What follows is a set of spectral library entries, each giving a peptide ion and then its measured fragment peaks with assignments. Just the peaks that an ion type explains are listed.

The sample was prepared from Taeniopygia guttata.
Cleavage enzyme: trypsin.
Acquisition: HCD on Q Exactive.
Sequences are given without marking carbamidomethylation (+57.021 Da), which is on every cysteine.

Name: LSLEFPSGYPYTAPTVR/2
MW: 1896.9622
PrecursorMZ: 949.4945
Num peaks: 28
136.076 11 imm Y
173.129 18 a2+
175.119 18 y1+
183.113 7 b2-H2O+
185.092 5 internal PS
201.123 29 b2+
215.139 5 internal LE-CO
243.133 15 internal LE
277.118 6 internal EF
296.197 18 b3-H2O+
312.155 6 internal SLE-H2O
314.207 5 b3+
330.165 16 internal SLE
390.201 7 internal LEF
405.178 7 internal PSGY
415.257 6 a4+
443.251 13 b4+
472.289 13 y4+
477.235 9 internal SLEF
543.322 5 y5+
904.490 54 y8+
1067.551 6 y9+
1124.572 10 y10+
1211.605 10 y11+
1308.658 100 y12+
1455.718 12 y13+
1456.716 12 y13+ 13C
1584.760 4 y14+
Conf.: 90%

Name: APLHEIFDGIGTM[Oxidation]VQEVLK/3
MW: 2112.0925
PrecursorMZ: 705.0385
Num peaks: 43
147.113 48 y1+
159.076 8 internal GT
169.097 10 b2+
171.113 13 internal GI
185.165 19 internal VL-CO
213.160 14 internal VL
215.139 26 internal EI-CO
228.134 21 internal VQ
243.134 8 internal EI
249.092 9 internal TM[Oxidation]
258.109 11 internal QE
260.197 32 y2+
267.108 10 internal HE
288.101 9 internal GTM[Oxidation]-H2O
306.112 10 internal GTM[Oxidation]
320.125 9 internal FDG
357.175 19 internal VQE
359.265 14 y3+
380.193 11 internal LHE
419.239 13 b4+
477.247 17 internal PLHE
488.310 22 y4+
501.767 18 y9-H2O++
548.281 28 b5+
590.328 14 internal PLHEI
599.342 13 y5-NH3+
616.366 35 y5+
633.373 13 a6+
661.368 34 b6+
715.435 57 y6+
737.395 8 internal PLHEIF
798.474 17 y7-CH4SO+
808.434 12 b7+
862.470 26 y7+
923.464 16 b8+
952.488 12 a9+
956.543 33 y9-CH4SO+
963.513 14 y8+
980.483 100 b9+
1002.531 19 y9-H2O+
1020.539 45 y9+
1065.573 11 a10+
1093.569 25 b10+
Conf.: 99%

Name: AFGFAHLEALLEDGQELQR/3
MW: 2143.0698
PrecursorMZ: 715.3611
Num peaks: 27
175.119 63 y1+
186.088 14 internal GQ
191.118 38 a2+
199.181 100 internal LL-CO
215.140 21 internal LE-CO
219.113 12 b2+
227.175 82 internal LL
243.134 15 internal LE
286.154 17 y2-NH3+
303.176 33 y2+
416.262 34 y3+
469.255 16 internal FAHL
545.303 37 y4+
673.364 14 y5+
712.374 11 y6-H2O+
713.360 13 y6-NH3+
730.383 81 y6+
744.382 21 b7+
845.412 90 y7+
873.424 53 b8+
944.462 79 b9+
956.440 23 y8-H2O+
957.430 11 y8-NH3+
974.453 78 y8+
1029.546 14 a10+
1057.547 73 b10+
1087.538 31 y9+
Conf.: 99%

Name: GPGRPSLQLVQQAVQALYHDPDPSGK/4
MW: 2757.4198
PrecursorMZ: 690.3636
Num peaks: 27
200.139 11 internal VQ-CO
201.123 10 internal SL
204.135 47 y2+
213.159 12 internal LV
228.134 35 internal VQ
242.150 11 internal LQ
257.124 8 internal QQ
291.165 10 y3+
299.171 13 internal QAV
313.190 10 internal QAL
368.202 15 b4+
370.212 14 y4-H2O+
388.219 100 y4+
397.217 20 b8++
453.762 22 b9++
600.298 51 y6+
665.367 12 b7+
715.328 13 y7+
736.397 11 y20+++
793.434 44 b8+
852.389 15 y8+
868.916 10 y16-NH3++
906.517 48 b9+
1005.596 20 b10+
1015.452 19 y9+
1128.528 12 y10+
1199.565 11 y11+
Conf.: 99%

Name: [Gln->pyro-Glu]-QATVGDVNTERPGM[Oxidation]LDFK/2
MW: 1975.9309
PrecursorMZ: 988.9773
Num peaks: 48
147.113 28 y1+
173.129 7 internal TV-CO
201.123 3 internal TV
216.098 3 internal NT
272.124 12 internal VGD
276.171 8 y2-H2O+
284.124 11 b3+
294.181 100 y2+
355.197 21 a4+
365.182 13 b4-H2O+
373.172 4 internal TVGD
383.193 24 b4+
409.207 10 y3+
440.213 9 b5+
522.295 4 y4+
530.227 4 internal PGM[Oxidation]LD
555.240 20 b6+
626.309 2 b12++
654.312 5 b7+
679.857 4 y12-CH4SO++
711.855 7 y12++
759.406 10 y7-CH4SO+
765.881 3 y14-CH4SO++
797.884 4 y14++
823.399 12 y7+
851.391 2 b9-H2O+
869.396 3 b9+
915.506 6 y8-CH4SO+
956.974 33 prec-CH4SO++
979.499 7 y8+
979.964 3 prec-H2O++
1108.530 5 y9+
1145.594 4 y10-CH4SO+
1154.544 18 b11+
1209.597 8 y10+
1259.639 9 y11-CH4SO+
1306.615 3 y11-NH3+
1323.644 12 y11+
1422.695 4 y12+
1423.691 4 y12+ 13C
1455.666 2 b14+
1530.761 9 y14-CH4SO+
1577.729 3 y14-NH3+
1594.754 9 y14+
1619.764 23 b16-CH4SO+
1683.762 24 b16+
1766.837 3 b17-CH4SO+
1830.812 3 b17+
Conf.: 99%

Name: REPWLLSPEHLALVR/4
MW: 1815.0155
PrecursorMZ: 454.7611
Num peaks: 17
159.092 36 imm W
175.119 73 y1+
269.124 8 b2-NH3+
286.150 44 b2+
354.728 12 y6++
383.201 10 b3+
387.271 14 y3+
458.304 55 y4+
467.781 10 y8++
541.287 48 a4+
569.285 100 b4+
571.393 66 y5+
654.370 14 a5+
682.367 64 b5+
708.455 54 y6+
837.492 12 y7+
934.537 30 y8+
Conf.: 99%